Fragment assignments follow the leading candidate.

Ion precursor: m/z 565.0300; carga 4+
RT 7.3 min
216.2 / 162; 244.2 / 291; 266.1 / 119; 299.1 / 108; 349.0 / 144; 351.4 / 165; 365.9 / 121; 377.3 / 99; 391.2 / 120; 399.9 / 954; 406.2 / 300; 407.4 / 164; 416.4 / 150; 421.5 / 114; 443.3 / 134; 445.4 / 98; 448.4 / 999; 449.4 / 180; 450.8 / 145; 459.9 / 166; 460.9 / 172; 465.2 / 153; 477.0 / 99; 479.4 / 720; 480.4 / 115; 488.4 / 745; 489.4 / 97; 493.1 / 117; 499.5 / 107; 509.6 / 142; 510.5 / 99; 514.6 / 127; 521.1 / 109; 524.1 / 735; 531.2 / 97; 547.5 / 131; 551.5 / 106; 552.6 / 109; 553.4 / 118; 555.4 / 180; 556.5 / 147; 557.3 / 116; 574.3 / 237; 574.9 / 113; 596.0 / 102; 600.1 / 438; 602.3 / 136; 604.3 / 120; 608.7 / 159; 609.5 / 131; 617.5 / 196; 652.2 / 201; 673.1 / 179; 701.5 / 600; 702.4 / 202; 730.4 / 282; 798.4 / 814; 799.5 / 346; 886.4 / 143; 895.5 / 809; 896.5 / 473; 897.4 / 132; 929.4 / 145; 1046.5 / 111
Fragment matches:
- 244.2: y2 +PK
- 604.3: y6
- 701.5: y7 +P
- 351.4: y7(2+)
- 798.4: y8 +P
- 399.9: y8(2+)
- 895.5: y9 +P
- 448.4: y9(2+)
- 602.3: b5
- 365.9: b6(2+) +Q
- 459.9: b8(2+) +TS
- 488.4: b9(2+) +G
- 1046.5: b10 +A
- 524.1: b10(2+)
- 266.1: b2 or b4(2+)
- 416.4: b7(2+) or y4
- 574.3: b11(2+) or a5
- 730.4: b6 or b14(2+)
- 702.4: y7+i
- 799.5: y8+i
- 896.5: y9+i
Interpretation: HQHQAQTSGATSQPPPSTTAPK (0.99)
Calculated mass: 2256.0883 Da
Error: +1.1 ppm
Matched intensity: 56%
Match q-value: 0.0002
Taxon: Mus musculus
Measured neutral mass: 2256.091 Da
Residues the ladder does not order: H1-A5, T7-S8, T11-Q13, S17-A20, P21-K22

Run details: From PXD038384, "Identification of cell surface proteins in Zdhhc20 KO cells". Source species: Mus musculus. Sample conditions: material: pancreatic cancer cells; genotype: wild type (parental); extract: cell surface biotinylation enrichment. Protein digestion was performed with trypsin. Fragmentation: HCD; instrument: Orbitrap Fusion Lumos. Expect fragment mass errors of up to 0.5 m/z.